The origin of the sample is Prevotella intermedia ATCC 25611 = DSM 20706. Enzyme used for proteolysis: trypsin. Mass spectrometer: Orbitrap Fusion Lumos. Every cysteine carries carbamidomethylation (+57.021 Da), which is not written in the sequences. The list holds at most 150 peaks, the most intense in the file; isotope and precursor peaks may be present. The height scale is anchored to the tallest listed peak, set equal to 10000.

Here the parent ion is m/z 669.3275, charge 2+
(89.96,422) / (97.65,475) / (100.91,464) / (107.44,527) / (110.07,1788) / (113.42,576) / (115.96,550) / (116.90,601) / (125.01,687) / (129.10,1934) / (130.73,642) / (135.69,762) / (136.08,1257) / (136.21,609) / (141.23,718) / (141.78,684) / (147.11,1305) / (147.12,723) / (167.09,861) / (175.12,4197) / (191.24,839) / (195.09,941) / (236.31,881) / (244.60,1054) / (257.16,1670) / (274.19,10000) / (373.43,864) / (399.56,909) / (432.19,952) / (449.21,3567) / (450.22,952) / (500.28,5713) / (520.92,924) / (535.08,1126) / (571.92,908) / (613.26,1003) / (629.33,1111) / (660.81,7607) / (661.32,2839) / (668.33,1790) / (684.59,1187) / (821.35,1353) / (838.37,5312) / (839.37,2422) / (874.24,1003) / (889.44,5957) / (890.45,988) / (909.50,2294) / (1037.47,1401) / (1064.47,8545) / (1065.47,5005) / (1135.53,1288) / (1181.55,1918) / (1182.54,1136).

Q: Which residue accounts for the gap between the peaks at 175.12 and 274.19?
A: Here the gap is 99.07, a match for valine (V) with its residue mass of 99.07.

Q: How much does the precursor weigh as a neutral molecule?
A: 1336.640 Da, found by subtracting 1.00728 from the m/z and multiplying the difference by 2.

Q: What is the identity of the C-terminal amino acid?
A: Arginine, written R.

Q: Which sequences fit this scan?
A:
1. RYEPYEPEVR	high

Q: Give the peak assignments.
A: Y immonium = 136.08, y1+ = 175.12, y2-NH3+ = 257.16, y2+ = 274.19, b3-NH3+ = 432.19, b3+ = 449.21, b3+ 13C = 450.22, y4+ = 500.28, y5+ = 629.33, precursor-NH3++ = 660.81, precursor-NH3++ 13C = 661.32, b6-NH3+ = 821.35, b6+ = 838.37, b6+ 13C = 839.37, y7+ = 889.44, y7+ 13C = 890.45, b8+ = 1064.47, b8+ 13C = 1065.47, y9+ = 1181.55, y9+ 13C = 1182.54

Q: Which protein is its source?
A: Uncharacterized protein (CTM50_01155, A0A2D3NAQ8), residues 127 to 136 (not unique: other genes encoding it, 10).

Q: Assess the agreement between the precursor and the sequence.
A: Theory gives m/z 669.3279; the error is then -0.5 ppm.

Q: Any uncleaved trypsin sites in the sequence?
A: Missed cleavage count: 1; located after R1.